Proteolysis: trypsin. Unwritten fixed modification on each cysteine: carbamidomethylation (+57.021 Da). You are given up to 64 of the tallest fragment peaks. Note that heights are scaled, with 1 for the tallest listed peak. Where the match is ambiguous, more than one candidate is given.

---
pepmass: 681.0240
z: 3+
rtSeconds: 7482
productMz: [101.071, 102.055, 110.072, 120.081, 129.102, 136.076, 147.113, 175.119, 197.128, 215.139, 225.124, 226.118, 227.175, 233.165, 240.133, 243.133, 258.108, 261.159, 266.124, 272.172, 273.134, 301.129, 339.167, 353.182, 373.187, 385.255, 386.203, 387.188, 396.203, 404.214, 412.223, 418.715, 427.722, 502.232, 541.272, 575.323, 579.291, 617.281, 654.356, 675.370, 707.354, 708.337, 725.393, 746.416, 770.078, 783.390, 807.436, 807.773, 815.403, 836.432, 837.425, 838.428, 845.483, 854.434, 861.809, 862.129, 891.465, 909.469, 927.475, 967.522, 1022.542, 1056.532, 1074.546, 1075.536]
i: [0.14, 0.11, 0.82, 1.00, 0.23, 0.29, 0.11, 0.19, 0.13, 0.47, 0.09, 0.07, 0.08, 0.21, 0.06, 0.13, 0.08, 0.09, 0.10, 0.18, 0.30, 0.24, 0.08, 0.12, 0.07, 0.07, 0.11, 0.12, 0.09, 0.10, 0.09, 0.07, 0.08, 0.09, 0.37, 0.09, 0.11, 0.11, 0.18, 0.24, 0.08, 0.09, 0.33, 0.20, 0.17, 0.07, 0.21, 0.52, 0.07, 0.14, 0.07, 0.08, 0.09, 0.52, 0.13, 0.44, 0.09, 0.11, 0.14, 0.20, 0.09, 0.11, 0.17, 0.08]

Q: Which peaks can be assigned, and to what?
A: 147.113 (y1+ +K), 404.214 (y3+ +QE), 541.272 (y4+ +H), 654.356 (y5+ +L), 725.393 (y6+ +A), 854.434 (y7+ +E), 427.722 (y7++), 967.522 (y8+ +I), 243.133 (b2+ +EI), 927.475 (b8+), 1074.546 (b9+ +F), 129.102 (y1-H2O+), 386.203 (y3-H2O+), 387.188 (y3-NH3+), 836.432 (y7-H2O+), 418.715 (y7-H2O++), 225.124 (b2-H2O+), 353.182 (b3-H2O+), 838.428 (b7-H2O+), 909.469 (b8-H2O+), 1056.532 (b9-H2O+), 102.055 (a1+), 215.139 (a2+), 233.165 (int(FI-CO)), 258.108 (int(QE)), 261.159 (int(FI)), 266.124 (int(HQ)), 101.071 (imm Q), 110.072 (imm H), 120.081 (imm F)

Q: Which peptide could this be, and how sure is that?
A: EIQEKLDAFIEALHQEK (0.99)

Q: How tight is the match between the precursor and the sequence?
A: The theoretical value, m/z 681.0249, yields a relative error of -1.3 ppm.

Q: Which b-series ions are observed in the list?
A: b2, b8 and b9.